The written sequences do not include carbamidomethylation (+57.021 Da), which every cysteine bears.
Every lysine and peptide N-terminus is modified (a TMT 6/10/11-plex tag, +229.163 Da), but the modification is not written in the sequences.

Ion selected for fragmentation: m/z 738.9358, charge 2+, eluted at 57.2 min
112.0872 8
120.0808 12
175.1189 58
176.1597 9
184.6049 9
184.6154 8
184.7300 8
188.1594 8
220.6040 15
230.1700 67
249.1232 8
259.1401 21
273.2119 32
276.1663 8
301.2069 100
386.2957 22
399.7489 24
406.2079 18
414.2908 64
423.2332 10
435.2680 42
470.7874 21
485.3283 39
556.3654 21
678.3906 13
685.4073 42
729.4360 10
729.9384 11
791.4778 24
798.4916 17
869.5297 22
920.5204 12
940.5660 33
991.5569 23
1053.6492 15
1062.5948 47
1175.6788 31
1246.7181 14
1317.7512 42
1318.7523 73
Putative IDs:
1. DLAFALESLIR	0.60
2. another sequence or form	0.40
Ions assigned: {"R-NH3 immonium": 112.0872, "F immonium": 120.0808, "y1": 175.1189, "intact tag": 230.1700, "precursor-H2O++": 729.9384}
Probably mixed in: AIAAELAALFTR/2 at m/z 738.44, with y2 276.1663, b2 414.2908, y3 423.2332, b3 485.3283, b4 556.3654, y6 678.3906, b5 685.4073, y7 791.4778, b6 798.4916, b7 869.5297, y8 920.5204, b8 940.5660, y9 991.5569, b9 1053.6492, y10 1062.5948, y11 1175.6788

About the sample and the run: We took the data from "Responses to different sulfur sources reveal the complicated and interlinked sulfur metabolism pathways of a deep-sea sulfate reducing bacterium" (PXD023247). Origin (species): Oceanidesulfovibrio marinus. Experimental condition: run type: fraction series; strain: CS1; material: cells. The protein sample was treated with trypsin for digestion. Acquisition: HCD on Q Exactive Plus.